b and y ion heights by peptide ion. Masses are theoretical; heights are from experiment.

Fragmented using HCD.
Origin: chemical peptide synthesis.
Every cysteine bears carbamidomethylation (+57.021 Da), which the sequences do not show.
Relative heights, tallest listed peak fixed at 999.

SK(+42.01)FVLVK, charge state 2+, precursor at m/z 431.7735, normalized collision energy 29
147.11 370 y1
246.18 340 y2
258.14 509 b2
359.27 290 y3
388.26 120 y6^2
405.21 250 b3
458.33 180 y4
504.28 140 b4
605.40 999 y5
617.37 50 b5
775.51 80 y6

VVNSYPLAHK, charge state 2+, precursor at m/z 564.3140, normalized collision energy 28
147.11 80 y1
199.14 500 b2
284.17 90 y2
313.19 130 b3
355.21 90 y3
400.22 70 b4
408.22 30 y7^2
465.25 370 y8^2
468.29 20 y4
514.78 190 y9^2
563.28 30 b5
565.35 619 y5
728.41 190 y6
815.44 280 y7
929.48 999 y8
981.52 10 b9
1028.55 70 y9

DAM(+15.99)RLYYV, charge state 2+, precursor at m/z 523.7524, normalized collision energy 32
118.09 260 y1
187.07 50 b2
245.61 40 b4^2
281.15 480 y2
302.15 50 b5^2
334.11 10 b3
383.68 30 b6^2
490.21 190 b4
603.29 450 b5
713.40 80 y5
766.36 999 b6
860.43 80 y6
929.42 280 b7

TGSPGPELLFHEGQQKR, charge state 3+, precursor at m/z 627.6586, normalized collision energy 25
159.08 162 b2
175.12 29 y1
246.11 176 b3
400.18 15 b5
515.26 29 y8^2
571.81 29 y9^2
616.35 29 y5
692.87 15 y11^2
741.40 308 y12^2
745.40 29 y6
769.91 264 y13^2
818.43 999 y14^2
861.95 103 y15^2
882.45 29 y7
890.46 73 y16^2
1029.52 29 y8

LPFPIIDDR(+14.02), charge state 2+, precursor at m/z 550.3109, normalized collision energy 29
189.13 60 y1
211.14 320 b2
304.16 260 y2
358.21 160 b3
371.71 380 y6^2
419.19 80 y3
445.24 220 y7^2
455.27 20 b4
493.77 170 y8^2
532.27 130 y4
568.35 20 b5
645.36 90 y5
742.41 999 y6
796.46 30 b7
889.48 300 y7
986.53 60 y8